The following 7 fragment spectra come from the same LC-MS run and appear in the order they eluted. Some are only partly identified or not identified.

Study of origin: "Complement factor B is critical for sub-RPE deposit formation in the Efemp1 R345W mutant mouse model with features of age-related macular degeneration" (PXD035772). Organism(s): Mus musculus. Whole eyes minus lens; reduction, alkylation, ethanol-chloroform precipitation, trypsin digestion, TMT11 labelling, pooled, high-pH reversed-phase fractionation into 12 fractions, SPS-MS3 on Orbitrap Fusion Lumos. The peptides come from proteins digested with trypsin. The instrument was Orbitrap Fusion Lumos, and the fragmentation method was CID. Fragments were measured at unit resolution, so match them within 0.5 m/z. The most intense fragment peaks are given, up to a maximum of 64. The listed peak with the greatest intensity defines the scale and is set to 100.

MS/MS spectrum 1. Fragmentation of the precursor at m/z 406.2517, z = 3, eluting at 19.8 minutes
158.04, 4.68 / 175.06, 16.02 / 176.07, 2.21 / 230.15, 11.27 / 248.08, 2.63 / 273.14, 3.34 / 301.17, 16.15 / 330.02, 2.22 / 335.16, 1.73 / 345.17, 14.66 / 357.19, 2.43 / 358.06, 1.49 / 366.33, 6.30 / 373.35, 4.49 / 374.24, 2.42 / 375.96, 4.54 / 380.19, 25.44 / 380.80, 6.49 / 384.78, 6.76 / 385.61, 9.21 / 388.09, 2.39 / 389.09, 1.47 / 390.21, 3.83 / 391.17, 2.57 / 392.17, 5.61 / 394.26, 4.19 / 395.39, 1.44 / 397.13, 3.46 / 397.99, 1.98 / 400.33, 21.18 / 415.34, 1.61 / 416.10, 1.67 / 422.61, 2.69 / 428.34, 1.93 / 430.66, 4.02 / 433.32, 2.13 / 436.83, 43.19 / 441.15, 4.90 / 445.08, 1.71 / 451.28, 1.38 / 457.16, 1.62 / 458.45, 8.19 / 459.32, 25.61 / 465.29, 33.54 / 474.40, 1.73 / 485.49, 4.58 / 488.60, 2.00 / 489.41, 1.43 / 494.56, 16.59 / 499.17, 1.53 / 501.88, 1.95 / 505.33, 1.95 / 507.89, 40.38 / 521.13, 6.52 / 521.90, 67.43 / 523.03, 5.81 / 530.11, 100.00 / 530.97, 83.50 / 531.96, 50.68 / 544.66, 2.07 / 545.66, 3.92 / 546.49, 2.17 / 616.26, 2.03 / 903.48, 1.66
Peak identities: 175.06 (y1) | 458.45 (y4) | 380.19 (b3²⁺) | 465.29 (b5²⁺) | 521.90 (b6²⁺) | 158.04 (y1-NH3) | 345.17 (y3 or b1) | 436.83 (y6²⁺ or b4²⁺) | 400.33 (precursor-H2O³⁺)
Candidates:
* [TMT6plex]-DGK[TMT6plex]P[Oxidation]GLR	65%
Precursor neutral mass: 1215.733 Da

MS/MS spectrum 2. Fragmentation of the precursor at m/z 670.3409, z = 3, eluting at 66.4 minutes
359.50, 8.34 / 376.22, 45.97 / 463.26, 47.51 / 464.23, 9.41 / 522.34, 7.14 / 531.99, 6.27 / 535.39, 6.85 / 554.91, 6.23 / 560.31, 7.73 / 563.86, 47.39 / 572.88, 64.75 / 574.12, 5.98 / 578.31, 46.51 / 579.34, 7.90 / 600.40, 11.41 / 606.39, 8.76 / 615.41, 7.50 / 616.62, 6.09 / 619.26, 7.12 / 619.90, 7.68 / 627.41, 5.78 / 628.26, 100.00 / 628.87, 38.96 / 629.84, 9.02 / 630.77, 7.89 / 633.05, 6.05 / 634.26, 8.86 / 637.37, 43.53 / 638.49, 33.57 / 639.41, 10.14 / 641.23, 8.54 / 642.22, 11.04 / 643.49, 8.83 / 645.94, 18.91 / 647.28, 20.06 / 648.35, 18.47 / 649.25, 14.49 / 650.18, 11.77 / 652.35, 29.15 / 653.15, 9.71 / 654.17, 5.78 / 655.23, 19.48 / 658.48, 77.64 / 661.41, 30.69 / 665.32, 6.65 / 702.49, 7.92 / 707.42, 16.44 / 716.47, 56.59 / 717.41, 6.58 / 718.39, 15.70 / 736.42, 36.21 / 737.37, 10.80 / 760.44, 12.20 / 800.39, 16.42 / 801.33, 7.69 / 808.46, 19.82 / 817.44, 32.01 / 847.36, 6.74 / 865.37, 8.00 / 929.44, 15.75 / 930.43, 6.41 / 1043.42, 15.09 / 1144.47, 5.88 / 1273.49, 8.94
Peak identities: 376.22 (y1) | 463.26 (y2) | 578.31 (y3) | 665.32 (y4) | 736.42 (y5) | 865.37 (y6) | 600.40 (b3) | 800.39 (b5) | 929.44 (b6) | 1043.42 (b7) | 522.34 (b7²⁺) | 1144.47 (b8) | 572.88 (b8²⁺) | 1273.49 (b9) | 637.37 (b9²⁺) | 716.47 (b11²⁺) | 817.44 (b13²⁺) | 560.31 (y3-H2O) | 647.28 (y4-H2O) | 718.39 (y5-H2O) | 847.36 (y6-H2O) | 563.86 (b8-H2O²⁺) | 628.26 (b9-H2O²⁺) | 707.42 (b11-H2O²⁺) | 808.46 (b13-H2O²⁺) | 464.23 (y2+i) | 579.34 (y3+i) | 737.37 (y5+i) | 801.33 (b5+i) | 930.43 (b6+i)
Candidates:
* [TMT6plex]-LQEAEENTEASN[Deamidated]SK[TMT6plex]	98%
Matched intensity: 61%
Cleavages seen: 10 of 13
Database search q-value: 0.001
Precursor neutral mass: 2008.001 Da

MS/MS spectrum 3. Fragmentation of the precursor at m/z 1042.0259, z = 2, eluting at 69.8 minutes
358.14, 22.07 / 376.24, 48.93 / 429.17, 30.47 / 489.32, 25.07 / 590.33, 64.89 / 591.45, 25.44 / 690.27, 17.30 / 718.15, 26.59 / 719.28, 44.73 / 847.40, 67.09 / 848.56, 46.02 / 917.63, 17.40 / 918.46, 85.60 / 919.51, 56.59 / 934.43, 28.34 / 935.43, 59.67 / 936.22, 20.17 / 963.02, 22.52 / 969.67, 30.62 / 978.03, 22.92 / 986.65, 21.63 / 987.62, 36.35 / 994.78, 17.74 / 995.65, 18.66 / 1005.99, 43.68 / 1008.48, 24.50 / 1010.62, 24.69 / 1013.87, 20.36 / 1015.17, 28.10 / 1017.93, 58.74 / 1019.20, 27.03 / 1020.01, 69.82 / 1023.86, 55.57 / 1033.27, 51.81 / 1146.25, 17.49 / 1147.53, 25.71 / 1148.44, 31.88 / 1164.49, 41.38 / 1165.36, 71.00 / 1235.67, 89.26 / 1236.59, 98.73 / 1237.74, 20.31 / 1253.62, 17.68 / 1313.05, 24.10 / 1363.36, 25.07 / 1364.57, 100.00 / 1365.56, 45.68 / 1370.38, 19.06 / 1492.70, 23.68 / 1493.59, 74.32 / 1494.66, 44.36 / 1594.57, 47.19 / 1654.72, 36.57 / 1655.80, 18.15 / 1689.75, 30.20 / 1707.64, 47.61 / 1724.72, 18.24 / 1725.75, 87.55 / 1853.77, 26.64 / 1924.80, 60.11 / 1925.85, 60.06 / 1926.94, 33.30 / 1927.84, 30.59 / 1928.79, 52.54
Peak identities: 376.24 (y1) | 489.32 (y2) | 590.33 (y3) | 719.28 (y4) | 918.46 (y6) | 1148.44 (y8) | 1235.67 (y9) | 1364.57 (y10) | 1493.59 (y11) | 1724.72 (y13) | 358.14 (b1) | 429.17 (b2) | 718.15 (b4) | 934.43 (b6) | 1164.49 (b8) | 1363.36 (b10) | 1492.70 (b11) | 1146.25 (b8-H2O) | 1147.53 (b8-NH3) | 690.27 (a4) | 847.40 (y5 or b5) | 1033.27 (precursor-NH3²⁺) | 591.45 (y3+i) | 919.51 (y6+i) | 1365.56 (y10+i) | 1494.66 (y11+i)
Candidates:
* [TMT6plex]-QAC[Carbamidomethyl]EESTEAQETLK[TMT6plex] selected as M+1	90%
* [TMT6plex]-QAC[Carbamidomethyl]EESTEAQ[Deamidated]ETLK[TMT6plex]	10%
The 1 Da shift has two readings: isotope or deamidation.
Matched intensity: 44%
Cleavages seen: 11 of 13
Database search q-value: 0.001
Precursor neutral mass: 2082.037 Da (M+1 peak)

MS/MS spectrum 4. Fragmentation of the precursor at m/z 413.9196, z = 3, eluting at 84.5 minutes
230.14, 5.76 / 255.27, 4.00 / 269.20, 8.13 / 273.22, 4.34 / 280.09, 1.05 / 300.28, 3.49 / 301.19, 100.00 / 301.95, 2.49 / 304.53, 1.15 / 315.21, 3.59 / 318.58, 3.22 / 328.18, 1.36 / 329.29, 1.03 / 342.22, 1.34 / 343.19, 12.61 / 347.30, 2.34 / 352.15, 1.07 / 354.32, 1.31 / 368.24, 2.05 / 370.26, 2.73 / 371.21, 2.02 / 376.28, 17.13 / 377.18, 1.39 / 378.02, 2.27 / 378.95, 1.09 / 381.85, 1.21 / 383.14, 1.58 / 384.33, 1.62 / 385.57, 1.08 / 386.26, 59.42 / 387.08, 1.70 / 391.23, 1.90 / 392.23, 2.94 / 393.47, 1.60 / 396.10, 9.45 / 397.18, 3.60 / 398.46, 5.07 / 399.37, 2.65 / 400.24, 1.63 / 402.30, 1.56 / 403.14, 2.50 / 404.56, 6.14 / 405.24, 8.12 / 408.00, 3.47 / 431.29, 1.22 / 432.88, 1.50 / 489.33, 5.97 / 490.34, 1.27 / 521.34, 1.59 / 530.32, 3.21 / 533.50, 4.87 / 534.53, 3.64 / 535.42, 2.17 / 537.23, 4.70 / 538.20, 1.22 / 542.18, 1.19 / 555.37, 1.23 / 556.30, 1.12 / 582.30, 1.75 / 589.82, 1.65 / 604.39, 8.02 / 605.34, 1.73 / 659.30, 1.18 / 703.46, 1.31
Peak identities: 376.28 (y1) | 489.33 (y2) | 604.39 (y3) | 537.23 (b3) | 269.20 (b3²⁺) | 343.19 (y4-H2O²⁺) | 377.18 (y1+i) | 490.34 (y2+i) | 538.20 (b3+i) | 605.34 (y3+i)
Candidates:
* [TMT6plex]-GP[Oxidation]HVDLK[TMT6plex]	35%
* [TMT6plex]-GPH[Oxidation]VDLK[TMT6plex]	5%
Positional isomers that this scan does not fully resolve.
Precursor neutral mass: 1238.737 Da

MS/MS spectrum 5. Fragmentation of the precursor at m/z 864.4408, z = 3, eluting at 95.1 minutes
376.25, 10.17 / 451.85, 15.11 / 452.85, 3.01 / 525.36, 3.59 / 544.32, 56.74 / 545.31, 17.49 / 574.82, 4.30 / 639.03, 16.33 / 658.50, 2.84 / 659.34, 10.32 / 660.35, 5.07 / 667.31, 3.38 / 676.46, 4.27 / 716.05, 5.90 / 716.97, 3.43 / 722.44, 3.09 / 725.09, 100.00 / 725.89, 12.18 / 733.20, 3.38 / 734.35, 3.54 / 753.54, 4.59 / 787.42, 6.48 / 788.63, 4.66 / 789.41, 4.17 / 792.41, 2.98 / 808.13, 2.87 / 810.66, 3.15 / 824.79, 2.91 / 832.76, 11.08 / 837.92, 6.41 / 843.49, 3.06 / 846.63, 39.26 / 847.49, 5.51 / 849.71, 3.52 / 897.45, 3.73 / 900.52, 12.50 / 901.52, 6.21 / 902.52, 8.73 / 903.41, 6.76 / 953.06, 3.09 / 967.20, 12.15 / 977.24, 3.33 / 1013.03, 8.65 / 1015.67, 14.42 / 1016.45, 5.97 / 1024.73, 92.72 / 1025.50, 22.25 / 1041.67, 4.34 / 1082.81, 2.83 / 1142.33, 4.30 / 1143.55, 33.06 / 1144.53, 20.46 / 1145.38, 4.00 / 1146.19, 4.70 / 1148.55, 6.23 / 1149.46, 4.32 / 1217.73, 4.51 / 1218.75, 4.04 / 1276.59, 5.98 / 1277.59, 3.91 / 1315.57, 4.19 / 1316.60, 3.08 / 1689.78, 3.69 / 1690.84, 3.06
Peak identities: 376.25 (y1) | 544.32 (y3) | 659.34 (y4) | 900.52 (y6) | 1143.55 (y9) | 722.44 (y12²⁺) | 1689.78 (y14) | 1146.19 (y19²⁺) | 902.52 (b6) | 451.85 (b6²⁺) | 525.36 (b7²⁺) | 1148.55 (b8) | 574.82 (b8²⁺) | 1276.59 (b9) | 639.03 (b9²⁺) | 667.31 (b10²⁺) | 725.09 (b11²⁺) | 753.54 (b12²⁺) | 846.63 (b14²⁺) | 967.20 (b16²⁺) | 1024.73 (b17²⁺) | 1015.67 (y7 or b17-H2O²⁺) | 545.31 (y3+i) | 660.35 (y4+i) | 901.52 (y6+i) | 1144.53 (y9+i) | 1149.46 (b8+i) | 1277.59 (b9+i) | 1690.84 (y14+i)
Candidates:
* [TMT6plex]-ARENSDFVQGN[Deamidated]GADLQDPAK[TMT6plex]	99%
Matched intensity: 74%
Cleavages seen: 12 of 19
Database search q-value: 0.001
Precursor neutral mass: 2590.301 Da

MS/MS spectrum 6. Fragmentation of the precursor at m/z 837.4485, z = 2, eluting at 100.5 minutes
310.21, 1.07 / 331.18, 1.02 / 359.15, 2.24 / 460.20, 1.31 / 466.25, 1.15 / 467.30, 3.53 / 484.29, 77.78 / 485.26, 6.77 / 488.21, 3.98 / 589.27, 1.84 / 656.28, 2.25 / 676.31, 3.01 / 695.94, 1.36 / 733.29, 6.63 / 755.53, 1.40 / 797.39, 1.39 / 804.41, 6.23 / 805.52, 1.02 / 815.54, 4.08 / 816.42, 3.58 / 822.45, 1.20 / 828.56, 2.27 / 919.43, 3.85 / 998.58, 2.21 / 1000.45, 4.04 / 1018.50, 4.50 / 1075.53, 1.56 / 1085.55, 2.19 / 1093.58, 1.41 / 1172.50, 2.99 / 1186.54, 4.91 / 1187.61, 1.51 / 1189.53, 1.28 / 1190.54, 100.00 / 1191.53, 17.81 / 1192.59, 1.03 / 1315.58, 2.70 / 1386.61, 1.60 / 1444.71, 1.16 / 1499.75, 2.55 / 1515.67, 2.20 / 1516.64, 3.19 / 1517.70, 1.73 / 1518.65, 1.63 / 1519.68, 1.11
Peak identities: 484.29 (y4) | 656.28 (y6) | 998.58 (y10) | 1085.55 (y11) | 1186.54 (y12) | 1315.58 (y13) | 359.15 (b1) | 488.21 (b2) | 589.27 (b3) | 676.31 (b4) | 733.29 (b5) | 919.43 (b7) | 1018.50 (b8) | 1075.53 (b9) | 1190.54 (b10) | 1386.61 (b12) | 1499.75 (b13) | 466.25 (y4-H2O) | 467.30 (y4-NH3) | 1000.45 (b8-H2O) | 1172.50 (b10-H2O) | 331.18 (a1) | 460.20 (a2) | 804.41 (a6) | 828.56 (precursor-H2O²⁺) | 485.26 (y4+i) | 1187.61 (y12+i) | 1191.53 (b10+i)
Candidates:
* [TMT6plex]-EETSGVSVGDPVLR	99%
Matched intensity: 90%
Cleavages seen: 11 of 13
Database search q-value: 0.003
Precursor neutral mass: 1672.882 Da
Termini: one end was not made by the enzyme

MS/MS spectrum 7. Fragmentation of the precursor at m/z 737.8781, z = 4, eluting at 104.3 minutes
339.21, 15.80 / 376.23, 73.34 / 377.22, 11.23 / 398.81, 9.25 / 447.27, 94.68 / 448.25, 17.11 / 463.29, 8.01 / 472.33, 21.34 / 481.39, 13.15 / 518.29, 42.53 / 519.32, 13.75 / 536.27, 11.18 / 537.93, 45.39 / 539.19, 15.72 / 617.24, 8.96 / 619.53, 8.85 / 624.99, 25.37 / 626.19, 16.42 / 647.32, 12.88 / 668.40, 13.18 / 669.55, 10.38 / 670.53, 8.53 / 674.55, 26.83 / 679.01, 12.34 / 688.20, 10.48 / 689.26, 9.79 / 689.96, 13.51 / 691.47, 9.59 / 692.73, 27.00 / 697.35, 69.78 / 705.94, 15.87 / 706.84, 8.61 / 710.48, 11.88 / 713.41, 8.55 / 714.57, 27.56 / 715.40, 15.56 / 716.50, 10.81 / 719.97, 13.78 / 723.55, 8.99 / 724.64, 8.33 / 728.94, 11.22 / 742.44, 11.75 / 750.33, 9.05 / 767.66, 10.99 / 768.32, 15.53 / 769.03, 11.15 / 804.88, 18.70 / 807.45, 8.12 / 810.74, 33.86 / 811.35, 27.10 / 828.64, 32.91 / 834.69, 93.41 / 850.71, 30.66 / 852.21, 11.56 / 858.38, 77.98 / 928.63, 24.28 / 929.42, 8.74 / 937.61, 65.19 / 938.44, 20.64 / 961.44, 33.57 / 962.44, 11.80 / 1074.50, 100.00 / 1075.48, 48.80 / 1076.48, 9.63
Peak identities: 376.23 (y1) | 447.27 (y2) | 518.29 (y3) | 647.32 (y4) | 668.40 (y11²⁺) | 768.32 (y13²⁺) | 937.61 (y16²⁺) | 961.44 (b7) | 1074.50 (b8) | 537.93 (b8²⁺) | 742.44 (b12²⁺) | 850.71 (b14²⁺) | 377.22 (y1+i) | 448.25 (y2+i) | 519.32 (y3+i) | 962.44 (b7+i) | 1075.48 (b8+i)
Candidates:
* [TMT6plex]-QAQSSTEIPLQAESGQGTEEEAAK[TMT6plex] selected as M+1	90%
Matched intensity: 42%
Cleavages seen: 10 of 23
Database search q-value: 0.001
Precursor neutral mass: 2947.483 Da (M+1 peak)